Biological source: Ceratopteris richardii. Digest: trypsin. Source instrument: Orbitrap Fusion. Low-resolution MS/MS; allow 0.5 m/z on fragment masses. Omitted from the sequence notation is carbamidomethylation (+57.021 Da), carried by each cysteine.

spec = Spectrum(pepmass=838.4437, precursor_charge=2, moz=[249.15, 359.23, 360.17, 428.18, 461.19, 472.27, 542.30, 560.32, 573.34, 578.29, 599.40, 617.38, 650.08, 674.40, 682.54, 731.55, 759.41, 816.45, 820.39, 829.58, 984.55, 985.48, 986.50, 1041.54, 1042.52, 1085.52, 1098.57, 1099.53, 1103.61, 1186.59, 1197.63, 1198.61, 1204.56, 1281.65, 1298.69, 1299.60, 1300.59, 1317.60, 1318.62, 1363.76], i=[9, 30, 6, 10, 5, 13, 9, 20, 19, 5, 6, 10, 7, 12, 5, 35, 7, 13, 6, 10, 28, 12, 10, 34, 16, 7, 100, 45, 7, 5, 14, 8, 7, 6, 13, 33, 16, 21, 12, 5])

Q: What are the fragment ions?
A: y3 359.23 | b4-H2O 461.19 | y4 472.27 | b5-H2O 560.32 | y5 573.34 | b5 578.29 | y12++ 599.40 | b6-H2O 617.38 | y13++ 650.08 | b7-H2O 674.40 | y14++ 731.55 | y6 759.41 | y7 816.45 | prec-H2O++ 829.58 | y9 984.55 | y9 iso1 985.48 | y10 1041.54 | y10 iso1 1042.52 | b11-H2O 1085.52 | y11 1098.57 | y11 iso1 1099.53 | b11 1103.61 | b12-H2O 1186.59 | y12 1197.63 | y12 iso1 1198.61 | b12 1204.56 | y13-NH3 1281.65 | y13 1298.69 | b13-H2O 1299.60 | b13-H2O iso1 1300.59 | b13 1317.60 | b13 iso1 1318.62

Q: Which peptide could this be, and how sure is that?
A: TLYTVGGPAGWTLPSR (near certain, 99%)

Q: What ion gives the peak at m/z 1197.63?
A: Identity of m/z 1197.63: y12 - the last 12 residues (VGGPAGWTLPSR), charge 1+.